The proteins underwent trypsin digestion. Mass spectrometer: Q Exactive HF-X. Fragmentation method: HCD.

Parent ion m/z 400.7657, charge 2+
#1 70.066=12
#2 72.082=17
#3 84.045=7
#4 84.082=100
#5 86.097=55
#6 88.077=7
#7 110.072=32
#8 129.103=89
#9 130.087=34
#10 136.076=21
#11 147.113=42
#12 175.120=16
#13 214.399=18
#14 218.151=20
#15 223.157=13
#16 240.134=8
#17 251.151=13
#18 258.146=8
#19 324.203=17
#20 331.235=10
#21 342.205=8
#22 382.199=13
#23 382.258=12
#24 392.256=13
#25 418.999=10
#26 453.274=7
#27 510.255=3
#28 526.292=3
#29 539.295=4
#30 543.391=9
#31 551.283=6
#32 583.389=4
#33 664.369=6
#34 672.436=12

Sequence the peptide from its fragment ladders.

At charge 2+, a precursor m/z of 400.7657 gives a neutral mass of 799.517 Da.

y series from the C-terminal end, starting value H2O + H+ (19.018):
y1 147.113: +128.095 = K
y2 218.151: +71.038 = A
y3 331.235: +113.084 = L/I
y5 543.391: +212.156 = a gap that may be L/I + V (this step gives no order)
y6 672.436: +129.045 = E
Whole peptide (MH+) minus the last y ion: 128.09 = K

b ions read from the N-terminal end; the starting point is a proton (1.007):
b2 258.146: +257.139 = a gap that may be E + K, or R + T (this step gives no order)
b 583.389: +325.243 = a gap that this step does not resolve
Difference between MH+ less water and the last b ion: 199.12 = a gap that may be A + K (this step gives no order)

These steps get as far as KE(212.156 Da)LAK, leaving the gaps open. Each L may be isoleucine.

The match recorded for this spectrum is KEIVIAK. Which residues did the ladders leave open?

212.156 = IV (calculated 212.152)
Peptide mass: 799.517 Da (calculated).

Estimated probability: 99%
Ion assignments:
84.082,immonium K-NH3
129.103,y1-H2O
86.097,immonium L/I
147.113,y1
130.087,y1-NH3
218.151,y2
72.082,immonium V
392.256,precursor-NH3²⁺
672.436,y6
331.235,y3
543.391,y5
342.205,internal EIV
258.146,b2
240.134,b2-H2O
453.274,b4-NH3
84.045,immonium E-H2O
583.389,b5